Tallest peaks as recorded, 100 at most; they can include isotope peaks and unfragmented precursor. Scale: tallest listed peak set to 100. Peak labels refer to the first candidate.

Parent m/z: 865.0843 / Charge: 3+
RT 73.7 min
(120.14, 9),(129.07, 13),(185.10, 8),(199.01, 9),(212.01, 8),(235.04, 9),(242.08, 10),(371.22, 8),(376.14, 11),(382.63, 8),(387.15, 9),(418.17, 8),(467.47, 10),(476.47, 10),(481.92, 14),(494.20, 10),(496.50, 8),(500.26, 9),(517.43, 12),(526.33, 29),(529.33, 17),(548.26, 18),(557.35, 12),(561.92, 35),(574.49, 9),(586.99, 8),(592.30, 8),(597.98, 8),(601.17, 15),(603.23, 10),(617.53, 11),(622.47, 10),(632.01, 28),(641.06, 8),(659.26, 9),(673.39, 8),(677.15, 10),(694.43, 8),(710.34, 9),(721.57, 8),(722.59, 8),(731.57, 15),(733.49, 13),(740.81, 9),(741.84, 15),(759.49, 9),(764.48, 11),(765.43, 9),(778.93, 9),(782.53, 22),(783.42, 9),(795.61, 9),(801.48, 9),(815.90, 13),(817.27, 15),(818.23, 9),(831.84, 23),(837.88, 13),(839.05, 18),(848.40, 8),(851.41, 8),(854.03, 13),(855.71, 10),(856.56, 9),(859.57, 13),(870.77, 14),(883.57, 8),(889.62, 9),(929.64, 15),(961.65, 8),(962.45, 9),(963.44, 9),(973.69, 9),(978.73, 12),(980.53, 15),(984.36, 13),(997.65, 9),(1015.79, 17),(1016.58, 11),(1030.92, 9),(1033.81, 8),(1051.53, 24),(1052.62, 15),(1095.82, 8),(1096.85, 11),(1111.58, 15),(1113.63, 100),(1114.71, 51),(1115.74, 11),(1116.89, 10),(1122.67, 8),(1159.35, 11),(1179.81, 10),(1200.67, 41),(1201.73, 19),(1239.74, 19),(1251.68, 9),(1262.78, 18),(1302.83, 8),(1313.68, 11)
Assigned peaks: 782.53 y7, 929.64 y8 +F, 1016.58 y9 +S, 1113.63 y10 +P, 1200.67 y11 +S, 1313.68 y12 +L, 764.48 b6, 851.41 b7 +S, 980.53 b8 +E, 1051.53 b9 +A, 526.33 b9^2+, 1122.67 b10 +A, 561.92 b10^2+, 641.06 b12^2+ +AS, 371.22 a3, 120.14 immonium F, 783.42 y7 iso1, 1052.62 b9 iso1, 1114.71 y10 iso1, 1201.73 y11 iso1
Leading candidate: RLEAFM(ox)SEAAASLSPSFSSQSFAR, probability 99%
Theoretical neutral mass: 2592.2279 Da | Error: +1.2 ppm | Intensity explained: 34% | Backbone bonds with an ion: 11 of 23 | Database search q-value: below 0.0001 | Residues the ladder does not order: R1-M6, A11-S12, S18-R24

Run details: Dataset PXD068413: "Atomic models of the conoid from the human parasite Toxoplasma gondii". Sample species: Toxoplasma gondii. Proteins were cut into peptides with trypsin. These spectra were measured on Orbitrap Eclipse. Fragment masses are of low resolution, good to about 0.5 m/z.